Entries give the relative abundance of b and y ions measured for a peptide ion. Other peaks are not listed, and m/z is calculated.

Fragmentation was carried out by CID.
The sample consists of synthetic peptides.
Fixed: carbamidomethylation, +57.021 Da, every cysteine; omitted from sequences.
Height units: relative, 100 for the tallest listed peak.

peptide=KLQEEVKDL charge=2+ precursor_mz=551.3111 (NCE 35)
242.186 -> I=3 b2
247.129 -> I=14 y2
366.692 -> I=1 y6²⁺
370.245 -> I=5 b3
375.224 -> I=15 y3
428.250 -> I=3 b7²⁺
474.292 -> I=17 y4
485.764 -> I=100 b8²⁺
487.264 -> I=3 y8²⁺
499.287 -> I=7 b4
603.335 -> I=8 y5
628.330 -> I=18 b5
727.398 -> I=45 b6
732.377 -> I=7 y6
855.493 -> I=32 b7
860.436 -> I=10 y7
973.520 -> I=16 y8

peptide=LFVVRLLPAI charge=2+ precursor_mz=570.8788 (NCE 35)
261.160 -> I=3 b2
300.192 -> I=59 y3
341.734 -> I=2 y6²⁺
360.228 -> I=5 b3
413.276 -> I=4 y4
421.287 -> I=1 b7²⁺
440.803 -> I=11 y8²⁺
459.297 -> I=4 b4
469.813 -> I=11 b8²⁺
505.331 -> I=29 b9²⁺
514.337 -> I=11 y9²⁺
526.360 -> I=7 y5
615.398 -> I=2 b5
682.461 -> I=1 y6
728.482 -> I=6 b6
781.529 -> I=3 y7
841.566 -> I=100 b7
880.598 -> I=7 y8
938.619 -> I=2 b8
1009.656 -> I=4 b9

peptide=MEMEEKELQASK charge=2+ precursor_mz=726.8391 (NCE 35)
234.145 -> I=6 y2
261.090 -> I=15 b2
305.182 -> I=12 y3
338.187 -> I=1 y6²⁺
392.131 -> I=6 b3
433.241 -> I=6 y4
454.180 -> I=2 b7²⁺
466.756 -> I=6 y8²⁺
510.722 -> I=4 b8²⁺
521.173 -> I=7 b4
531.277 -> I=6 y9²⁺
546.325 -> I=18 y5
574.752 -> I=7 b9²⁺
596.798 -> I=100 y10²⁺
610.270 -> I=1 b10²⁺
650.216 -> I=7 b5
653.786 -> I=9 b11²⁺
661.319 -> I=14 y11²⁺
675.367 -> I=28 y6
778.311 -> I=4 b6
803.462 -> I=27 y7
907.354 -> I=12 b7
932.505 -> I=29 y8
1020.438 -> I=8 b8
1061.547 -> I=22 y9
1148.496 -> I=8 b9
1192.588 -> I=20 y10
1219.533 -> I=12 b10
1306.565 -> I=11 b11
1321.630 -> I=2 y11

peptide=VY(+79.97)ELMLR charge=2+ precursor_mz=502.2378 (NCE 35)
175.119 -> I=11 y1
288.203 -> I=35 y2
343.105 -> I=59 b2
419.243 -> I=58 y3
452.704 -> I=2 y6²⁺
472.148 -> I=48 b3
532.328 -> I=35 y4
585.232 -> I=24 b4
661.370 -> I=100 y5
716.273 -> I=11 b5
829.357 -> I=6 b6
904.400 -> I=43 y6

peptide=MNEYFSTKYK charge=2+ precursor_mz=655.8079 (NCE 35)
246.091 -> I=23 b2
310.176 -> I=21 y2
375.133 -> I=33 b3
438.271 -> I=7 y3
468.745 -> I=3 y7²⁺
533.266 -> I=13 y8²⁺
538.197 -> I=13 b4
539.319 -> I=17 y4
582.755 -> I=7 b9²⁺
590.288 -> I=70 y9²⁺
626.351 -> I=57 y5
685.265 -> I=8 b5
772.297 -> I=2 b6
773.419 -> I=100 y6
873.345 -> I=4 b7
936.483 -> I=98 y7
1001.440 -> I=9 b8
1065.525 -> I=66 y8
1164.503 -> I=24 b9
1179.568 -> I=18 y9

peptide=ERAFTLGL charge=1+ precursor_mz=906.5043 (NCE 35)
286.151 -> I=4 b2
302.207 -> I=4 y3
357.188 -> I=2 b3
504.257 -> I=3 b4
550.324 -> I=1 y5
605.304 -> I=3 b5
718.388 -> I=7 b6
775.410 -> I=31 b7
777.462 -> I=100 y7

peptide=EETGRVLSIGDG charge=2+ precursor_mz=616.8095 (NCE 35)
191.066 -> I=6 y2
248.088 -> I=37 y3
259.092 -> I=6 b2
336.669 -> I=10 b6²⁺
360.140 -> I=4 b3
361.172 -> I=29 y4
408.732 -> I=19 y8²⁺
417.162 -> I=4 b4
437.243 -> I=10 y9²⁺
448.204 -> I=100 y5
487.767 -> I=13 y10²⁺
493.269 -> I=19 b9²⁺
521.780 -> I=19 b10²⁺
552.288 -> I=21 y11²⁺
561.288 -> I=40 y6
573.263 -> I=29 b5
579.293 -> I=58 b11²⁺
660.356 -> I=25 y7
672.331 -> I=54 b6
785.415 -> I=83 b7
816.457 -> I=15 y8
872.447 -> I=35 b8
873.479 -> I=23 y9
974.527 -> I=15 y10
985.531 -> I=60 b9
1042.553 -> I=6 b10
1103.569 -> I=4 y11

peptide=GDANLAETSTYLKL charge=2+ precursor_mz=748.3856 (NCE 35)
244.093 -> I=1 b3
260.197 -> I=24 y2
358.136 -> I=4 b4
373.281 -> I=11 y3
471.220 -> I=26 b5
536.344 -> I=17 y4
542.257 -> I=16 b6
626.843 -> I=9 y11²⁺
637.392 -> I=22 y5
662.361 -> I=7 y12²⁺
671.299 -> I=17 b7
682.838 -> I=37 b13²⁺
719.875 -> I=18 y13²⁺
724.424 -> I=22 y6
772.347 -> I=9 b8
825.472 -> I=37 y7
859.379 -> I=9 b9
954.514 -> I=57 y8
960.427 -> I=7 b10
1025.551 -> I=100 y9
1123.490 -> I=13 b11
1138.635 -> I=14 y10
1236.574 -> I=66 b12
1252.678 -> I=5 y11
1364.669 -> I=2 b13

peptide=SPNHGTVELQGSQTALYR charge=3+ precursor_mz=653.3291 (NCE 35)
218.601 -> I=1 b4²⁺
226.137 -> I=7 y3²⁺
261.655 -> I=9 y4²⁺
297.635 -> I=4 b6²⁺
299.135 -> I=3 b3
312.179 -> I=3 y5²⁺
338.182 -> I=32 y2
347.169 -> I=3 b7²⁺
376.208 -> I=7 y6²⁺
411.691 -> I=7 b8²⁺
419.725 -> I=1 y7²⁺
436.194 -> I=7 b4
448.235 -> I=6 y8²⁺
451.266 -> I=42 y3
468.233 -> I=33 b9²⁺
493.215 -> I=4 b5
512.265 -> I=22 y9²⁺
522.303 -> I=45 y4
532.262 -> I=100 b10²⁺
560.773 -> I=32 b11²⁺
568.807 -> I=25 y10²⁺
594.263 -> I=10 b6
604.289 -> I=26 b12²⁺
623.351 -> I=61 y5
633.328 -> I=17 y11²⁺
668.318 -> I=22 b13²⁺
682.862 -> I=3 y12²⁺
693.331 -> I=16 b7
718.842 -> I=38 b14²⁺
733.386 -> I=7 y13²⁺
751.410 -> I=23 y6
754.360 -> I=32 b15²⁺
761.897 -> I=4 y14²⁺
810.902 -> I=26 b16²⁺
822.374 -> I=35 b8
838.442 -> I=17 y7
887.448 -> I=4 y16²⁺
892.434 -> I=28 b17²⁺
895.463 -> I=80 y8
935.458 -> I=22 b9
1023.522 -> I=14 y9
1063.517 -> I=16 b10
1120.538 -> I=3 b11
1207.570 -> I=3 b12